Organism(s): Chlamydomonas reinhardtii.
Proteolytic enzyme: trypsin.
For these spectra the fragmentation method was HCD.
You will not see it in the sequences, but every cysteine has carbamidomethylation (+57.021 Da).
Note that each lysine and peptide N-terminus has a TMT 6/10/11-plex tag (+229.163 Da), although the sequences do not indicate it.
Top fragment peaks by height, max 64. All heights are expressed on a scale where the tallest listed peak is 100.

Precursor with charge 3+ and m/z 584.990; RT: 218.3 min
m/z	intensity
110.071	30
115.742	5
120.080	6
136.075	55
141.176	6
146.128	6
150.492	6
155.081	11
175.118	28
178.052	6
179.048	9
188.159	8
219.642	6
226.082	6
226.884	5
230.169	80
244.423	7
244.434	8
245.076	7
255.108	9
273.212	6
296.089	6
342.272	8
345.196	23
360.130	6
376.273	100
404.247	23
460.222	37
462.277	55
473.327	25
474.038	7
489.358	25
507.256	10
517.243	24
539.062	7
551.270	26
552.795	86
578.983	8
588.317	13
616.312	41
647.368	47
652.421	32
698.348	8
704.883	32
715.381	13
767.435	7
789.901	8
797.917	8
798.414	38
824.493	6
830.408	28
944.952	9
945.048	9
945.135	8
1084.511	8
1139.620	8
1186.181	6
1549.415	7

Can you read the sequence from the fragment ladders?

Precursor neutral mass is 1751.948 Da (m/z 584.990, charge state 3+).

y series, reading in from the C-terminus, initial value water plus a proton (19.018):
y1 376.273: +357.255 = K(+229.16)
y2 489.358: +113.085 = L/I
y3 652.421: +163.063 = Y
Whole peptide (MH+) minus the last y ion: 1100.53 = an unread stretch

The b ions, taken from the N-terminus, build up from a proton (1.007):
b1 345.196: +344.189 = D with the terminal +229.16
b2 460.222: +115.026 = D
b3 517.243: +57.021 = G
b4 616.312: +99.069 = V
b5 715.381: +99.069 = V
b6 830.408: +115.027 = D

From b 830.408, y 652.421 and the neutral mass: 271.13 = possibly D + R

Putting the steps together: DDGVVD[271.13 Da]YLK. This is not a full sequence. L stands for leucine or isoleucine, which have the same mass.

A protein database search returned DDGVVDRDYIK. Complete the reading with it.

RD accounts for the 271.13 gap (calc. 271.128).
Whole peptide: calculated 1751.946 Da, measured 1751.948.

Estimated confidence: near certain, 99%
Identified fragments: 376.27 (y1) | 230.17 (cleaved tag) | 462.28 (y5++) | 136.08 (imm Y) | 647.37 (y9++) | 616.31 (b4) | 460.22 (b2) | 704.88 (y10++) | 652.42 (y3) | 830.41 (b6) | 551.27 (b8++) | 489.36 (y2) | 517.24 (b3) | 345.20 (b1) | 588.32 (a4) | 715.38 (b5) | 1084.51 (b8-NH3) | 578.98 (parent-H2O+++)